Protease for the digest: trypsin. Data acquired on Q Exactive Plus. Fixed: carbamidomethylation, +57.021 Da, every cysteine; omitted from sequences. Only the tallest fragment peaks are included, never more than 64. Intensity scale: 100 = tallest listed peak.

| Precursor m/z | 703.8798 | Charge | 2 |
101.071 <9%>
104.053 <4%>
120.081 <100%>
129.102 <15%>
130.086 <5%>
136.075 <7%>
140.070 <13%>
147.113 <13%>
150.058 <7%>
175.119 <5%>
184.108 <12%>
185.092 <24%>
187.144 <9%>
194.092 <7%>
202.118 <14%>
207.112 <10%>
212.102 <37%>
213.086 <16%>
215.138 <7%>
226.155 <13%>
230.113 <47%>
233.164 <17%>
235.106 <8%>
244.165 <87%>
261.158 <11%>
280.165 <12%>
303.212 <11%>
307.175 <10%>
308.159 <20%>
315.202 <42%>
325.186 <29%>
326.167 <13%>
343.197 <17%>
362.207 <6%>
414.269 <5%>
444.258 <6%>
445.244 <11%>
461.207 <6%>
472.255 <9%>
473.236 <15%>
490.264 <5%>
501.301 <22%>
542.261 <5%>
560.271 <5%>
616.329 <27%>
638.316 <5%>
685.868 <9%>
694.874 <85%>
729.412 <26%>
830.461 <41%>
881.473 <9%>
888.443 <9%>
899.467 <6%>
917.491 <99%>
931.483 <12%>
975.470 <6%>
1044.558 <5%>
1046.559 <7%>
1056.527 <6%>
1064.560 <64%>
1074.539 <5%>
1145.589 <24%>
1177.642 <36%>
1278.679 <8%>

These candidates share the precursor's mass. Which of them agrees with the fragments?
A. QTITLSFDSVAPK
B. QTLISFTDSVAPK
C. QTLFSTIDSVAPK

C, which is QTLFSTIDSVAPK.

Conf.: confident
Annotated peaks:
m/z 101.071: a1
m/z 120.081: Imm-F
m/z 129.102: y1-H2O
m/z 130.086: y1-NH3
m/z 147.113: y1
m/z 187.144: int TL-CO
m/z 202.118: a2
m/z 207.112: int FS-CO
m/z 212.102: b2-H2O
m/z 213.086: b2-NH3
m/z 215.138: int TL
m/z 226.155: y2-H2O
m/z 230.113: b2
m/z 233.164: int LF-CO
m/z 235.106: int FS
m/z 244.165: y2
m/z 261.158: int LF
m/z 315.202: y3
m/z 325.186: b3-H2O
m/z 326.167: b3-NH3
m/z 343.197: b3
m/z 362.207: int TLF
m/z 414.269: y4
m/z 472.255: b4-H2O
m/z 473.236: b4-NH3
m/z 490.264: b4
m/z 501.301: y5
m/z 560.271: b5-NH3
m/z 616.329: y6
m/z 694.874: p-H2O(2+)
m/z 729.412: y7
m/z 830.461: y8
m/z 888.443: b8-H2O
m/z 917.491: y9
m/z 975.470: b9-H2O
m/z 1064.560: y10
m/z 1074.539: b10-H2O
m/z 1145.589: b11-H2O
m/z 1177.642: y11
m/z 1278.679: y12